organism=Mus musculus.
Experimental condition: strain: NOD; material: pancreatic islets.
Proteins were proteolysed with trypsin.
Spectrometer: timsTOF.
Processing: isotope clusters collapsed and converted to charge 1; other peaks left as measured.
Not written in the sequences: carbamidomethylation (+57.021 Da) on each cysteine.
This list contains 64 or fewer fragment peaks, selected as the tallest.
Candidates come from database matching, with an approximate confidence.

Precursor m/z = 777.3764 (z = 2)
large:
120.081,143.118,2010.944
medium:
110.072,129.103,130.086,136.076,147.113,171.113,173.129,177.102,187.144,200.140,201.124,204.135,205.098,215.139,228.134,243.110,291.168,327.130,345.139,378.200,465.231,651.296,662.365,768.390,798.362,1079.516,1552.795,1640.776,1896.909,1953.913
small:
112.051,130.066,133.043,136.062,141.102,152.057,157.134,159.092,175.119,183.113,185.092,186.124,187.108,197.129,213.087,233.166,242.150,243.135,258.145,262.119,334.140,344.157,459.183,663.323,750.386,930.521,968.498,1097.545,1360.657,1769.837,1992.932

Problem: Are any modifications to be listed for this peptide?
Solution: No modification to report.

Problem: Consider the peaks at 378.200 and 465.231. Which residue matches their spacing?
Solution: Peak-to-peak difference 87.031; matches serine (S), residue mass 87.032.

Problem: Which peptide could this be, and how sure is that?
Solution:
#1 LDREELFGESSSGK (99%)

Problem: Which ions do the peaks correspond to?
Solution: 147.113 (y1); 204.135 (y2); 291.168 (y3); 378.200 (y4); 465.231 (y5); 651.296 (y7); 798.362 (y8); 663.323 (y12^2+); 129.103 (y1-H2O); 130.086 (y1-NH3); 186.124 (y2-H2O); 187.108 (y2-NH3); 201.124 (a2); 334.140 (FGE internal); 120.081 (imm F)

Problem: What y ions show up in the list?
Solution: y1, y2, y3, y4, y5, y7, y8 and y12.

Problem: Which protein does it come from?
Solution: Syntaxin-binding protein 5 (Stxbp5, Q8K400), residues 1060 to 1073.

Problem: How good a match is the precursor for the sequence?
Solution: m/z (calc) = 777.3757; error = +0.9 ppm.